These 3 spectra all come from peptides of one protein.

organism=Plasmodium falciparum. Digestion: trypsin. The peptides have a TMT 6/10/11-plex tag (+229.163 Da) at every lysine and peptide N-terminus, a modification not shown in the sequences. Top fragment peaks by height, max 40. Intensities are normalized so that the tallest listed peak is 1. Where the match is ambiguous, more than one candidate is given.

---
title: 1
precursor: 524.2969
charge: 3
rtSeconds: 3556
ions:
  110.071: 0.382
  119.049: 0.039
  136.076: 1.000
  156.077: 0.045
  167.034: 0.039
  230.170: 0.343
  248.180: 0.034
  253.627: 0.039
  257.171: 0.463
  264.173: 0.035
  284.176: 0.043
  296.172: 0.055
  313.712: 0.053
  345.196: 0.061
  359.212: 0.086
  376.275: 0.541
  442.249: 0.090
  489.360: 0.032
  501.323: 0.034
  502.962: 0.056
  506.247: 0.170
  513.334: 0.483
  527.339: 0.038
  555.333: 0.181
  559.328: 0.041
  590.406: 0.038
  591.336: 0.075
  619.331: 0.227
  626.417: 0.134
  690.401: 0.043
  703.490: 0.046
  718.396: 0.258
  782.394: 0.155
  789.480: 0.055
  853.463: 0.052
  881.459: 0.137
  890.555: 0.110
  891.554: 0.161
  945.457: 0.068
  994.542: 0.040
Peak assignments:
m/z 110.071: imm H
m/z 136.076: imm Y
m/z 230.170: tag ion
m/z 257.171: y2^2
m/z 313.712: y3^2
m/z 359.212: b1
m/z 376.275: y1
m/z 442.249: b2-64
m/z 502.962: precursor-64^3
m/z 506.247: b2
m/z 513.334: y2
m/z 555.333: b3-64
m/z 591.336: a3
m/z 619.331: b3
m/z 626.417: y3
m/z 718.396: b4-64
m/z 782.394: b4
m/z 789.480: y4
m/z 881.459: b5-64
m/z 945.457: b5
m/z 994.542: b6-64
Call: EM(+15.99)IYYLHK
Probability correct: 0.99

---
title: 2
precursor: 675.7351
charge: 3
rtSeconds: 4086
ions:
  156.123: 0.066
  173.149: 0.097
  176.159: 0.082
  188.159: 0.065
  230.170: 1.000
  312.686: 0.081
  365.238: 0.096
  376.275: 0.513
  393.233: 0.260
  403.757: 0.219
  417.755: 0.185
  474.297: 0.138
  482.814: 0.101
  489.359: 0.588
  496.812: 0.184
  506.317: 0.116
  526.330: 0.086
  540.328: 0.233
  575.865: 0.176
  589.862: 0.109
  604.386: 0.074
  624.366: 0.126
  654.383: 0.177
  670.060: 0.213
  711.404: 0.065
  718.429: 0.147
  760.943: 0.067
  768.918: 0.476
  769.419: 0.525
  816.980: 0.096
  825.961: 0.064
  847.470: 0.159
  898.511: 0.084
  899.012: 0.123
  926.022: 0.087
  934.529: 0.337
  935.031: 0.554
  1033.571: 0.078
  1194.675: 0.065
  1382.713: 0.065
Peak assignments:
m/z 230.170: tag ion
m/z 365.238: a1
m/z 376.275: y1
m/z 393.233: b1
m/z 489.359: y2
m/z 496.812: b4^2
m/z 506.317: b2
m/z 540.328: b5^2
m/z 589.862: b6^2
m/z 604.386: y3
m/z 654.383: b7^2
m/z 670.060: precursor-17^3
m/z 711.404: b8^2
m/z 718.429: y4
m/z 768.918: b9^2
m/z 769.419: b9^2+i
m/z 816.980: y10^2
m/z 847.470: y5
m/z 1033.571: y7
Call: YIKESVENDIK
Probability correct: 0.99

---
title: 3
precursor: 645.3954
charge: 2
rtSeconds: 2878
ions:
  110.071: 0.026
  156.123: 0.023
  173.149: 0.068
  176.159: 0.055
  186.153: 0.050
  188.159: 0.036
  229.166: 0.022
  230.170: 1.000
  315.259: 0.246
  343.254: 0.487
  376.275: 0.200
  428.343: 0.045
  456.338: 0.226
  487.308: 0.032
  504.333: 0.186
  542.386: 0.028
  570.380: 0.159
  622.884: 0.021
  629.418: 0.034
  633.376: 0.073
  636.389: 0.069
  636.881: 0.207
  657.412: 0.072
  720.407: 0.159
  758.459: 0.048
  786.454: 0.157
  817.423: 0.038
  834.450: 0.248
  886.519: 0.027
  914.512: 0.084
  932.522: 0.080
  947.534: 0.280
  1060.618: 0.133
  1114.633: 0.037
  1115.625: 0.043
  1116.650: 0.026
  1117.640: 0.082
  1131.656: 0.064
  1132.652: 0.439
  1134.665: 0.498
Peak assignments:
m/z 230.170: tag ion
m/z 315.259: a1
m/z 343.254: b1
m/z 376.275: y1
m/z 428.343: a2
m/z 456.338: b2
m/z 487.308: y2-17
m/z 504.333: y2
m/z 542.386: a3
m/z 570.380: b3
m/z 629.418: a4
m/z 633.376: y3
m/z 636.389: precursor-18^2
m/z 636.881: precursor-17^2
m/z 657.412: b4
m/z 720.407: y4
m/z 758.459: a5
m/z 786.454: b5
m/z 817.423: y5-17
m/z 834.450: y5
m/z 886.519: a6
m/z 914.512: b6
m/z 947.534: y6
Call: LLNSEQK
Probability correct: 0.99

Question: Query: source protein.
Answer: Merozoite surface protein 1 (MSP1, Q8I0U8).